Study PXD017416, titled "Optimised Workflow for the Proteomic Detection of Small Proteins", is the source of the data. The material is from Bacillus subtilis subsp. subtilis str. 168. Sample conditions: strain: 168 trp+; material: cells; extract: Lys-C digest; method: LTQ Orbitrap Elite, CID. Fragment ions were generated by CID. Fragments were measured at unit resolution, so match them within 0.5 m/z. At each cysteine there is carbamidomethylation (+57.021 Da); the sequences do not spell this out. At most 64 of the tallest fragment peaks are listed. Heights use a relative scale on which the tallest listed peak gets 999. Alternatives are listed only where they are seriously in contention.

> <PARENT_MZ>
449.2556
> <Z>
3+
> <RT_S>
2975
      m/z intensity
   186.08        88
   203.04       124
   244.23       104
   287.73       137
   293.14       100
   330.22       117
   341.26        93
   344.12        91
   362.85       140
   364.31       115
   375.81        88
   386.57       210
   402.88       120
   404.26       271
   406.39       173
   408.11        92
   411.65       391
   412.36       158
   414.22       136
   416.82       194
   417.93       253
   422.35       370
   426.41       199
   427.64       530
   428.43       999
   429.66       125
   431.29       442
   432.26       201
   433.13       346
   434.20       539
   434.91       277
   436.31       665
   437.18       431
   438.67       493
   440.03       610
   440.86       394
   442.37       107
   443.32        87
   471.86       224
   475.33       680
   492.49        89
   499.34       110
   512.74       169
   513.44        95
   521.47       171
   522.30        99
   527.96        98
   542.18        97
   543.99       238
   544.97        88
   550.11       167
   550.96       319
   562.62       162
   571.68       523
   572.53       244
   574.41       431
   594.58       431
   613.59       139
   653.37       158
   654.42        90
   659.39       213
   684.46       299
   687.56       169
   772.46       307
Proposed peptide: KQEICIVAVTGK
Posterior probability: 99%
PTMs: only the fixed ones
Elemental formula: C58H104N16O18S
Intensity explained: 25%
Bond coverage: 7 of 11
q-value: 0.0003
Source protein: 5-deoxy-glucuronate isomerase (iolB, P42413)
Measured neutral mass: 1344.745 Da
Order not shown by the fragments: K1-I4, G11-K12
Peak annotations: 287.73 [y6²⁺], 330.22 [b5²⁺], 404.26 [y4], 436.31 [b7²⁺], 471.86 [b8²⁺ or y9-H2O²⁺], 475.33 [y5], 499.34 [b4], 521.47 [b9²⁺], 571.68 [b10²⁺], 574.41 [y6], 659.39 [b5], 687.56 [y7], 772.46 [b6]